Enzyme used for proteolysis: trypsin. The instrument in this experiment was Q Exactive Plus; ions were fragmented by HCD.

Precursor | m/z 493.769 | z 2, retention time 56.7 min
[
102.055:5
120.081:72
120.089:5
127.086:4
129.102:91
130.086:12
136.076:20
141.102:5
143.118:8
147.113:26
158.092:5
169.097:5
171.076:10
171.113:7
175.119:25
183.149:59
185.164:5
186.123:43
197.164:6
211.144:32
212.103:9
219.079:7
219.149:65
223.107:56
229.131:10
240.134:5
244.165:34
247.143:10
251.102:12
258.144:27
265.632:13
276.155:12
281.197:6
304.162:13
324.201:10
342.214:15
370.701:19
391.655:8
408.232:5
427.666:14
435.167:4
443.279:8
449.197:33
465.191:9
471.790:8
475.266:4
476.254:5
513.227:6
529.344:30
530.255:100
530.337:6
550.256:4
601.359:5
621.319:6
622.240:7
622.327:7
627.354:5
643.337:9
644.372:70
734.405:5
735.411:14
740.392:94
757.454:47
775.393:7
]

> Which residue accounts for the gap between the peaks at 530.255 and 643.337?
A residue mass of 113.084, that of leucine or isoleucine (L/I), matches the observed gap of 113.082.

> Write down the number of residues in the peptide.
It contains 8 residues.

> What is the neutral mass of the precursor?
It comes to 985.523 Da, via (m/z − 1.00728) × 2.

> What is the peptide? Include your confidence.
FVPLPEER (fairly confident, 95%)

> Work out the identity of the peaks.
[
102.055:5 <immonium E>
120.081:72 <immonium F>
120.089:5 <?>
127.086:4 <?>
129.102:91 <?>
130.086:12 <?>
136.076:20 <?>
141.102:5 <?>
143.118:8 <?>
147.113:26 <?>
158.092:5 <y1-17>
169.097:5 <?>
171.076:10 <?>
171.113:7 <?>
175.119:25 <y1>
183.149:59 <?>
185.164:5 <?>
186.123:43 <?>
197.164:6 <?>
211.144:32 <?>
212.103:9 <?>
219.079:7 <?>
219.149:65 <a2>
223.107:56 <?>
229.131:10 <b2-18>
240.134:5 <?>
244.165:34 <?>
247.143:10 <b2>
251.102:12 <?>
258.144:27 <?>
265.632:13 <y4^2+>
276.155:12 <?>
281.197:6 <?>
304.162:13 <y2>
324.201:10 <?>
342.214:15 <?>
370.701:19 <y6^2+>
391.655:8 <?>
408.232:5 <?>
427.666:14 <?>
435.167:4 <?>
443.279:8 <?>
449.197:33 <?>
465.191:9 <?>
471.790:8 <?>
475.266:4 <?>
476.254:5 <?>
513.227:6 <y4-17>
529.344:30 <?>
530.255:100 <y4>
530.337:6 <?>
550.256:4 <?>
601.359:5 <?>
621.319:6 <?>
622.240:7 <?>
622.327:7 <?>
627.354:5 <?>
643.337:9 <y5>
644.372:70 <?>
734.405:5 <?>
735.411:14 <?>
740.392:94 <y6>
757.454:47 <?>
775.393:7 <?>
]

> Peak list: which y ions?
y1, y2, y4, y5 and y6.

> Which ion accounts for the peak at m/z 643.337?
m/z 643.337 is due to y5, that is, the last 5 residues (LPEER), charge 1+.

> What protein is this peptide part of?
Non-specific serine/threonine protein kinase (Mp_5g23620, A0AAF6BLJ2), residues 3459 to 3466; the same sequence is also encoded elsewhere (other genes: 1).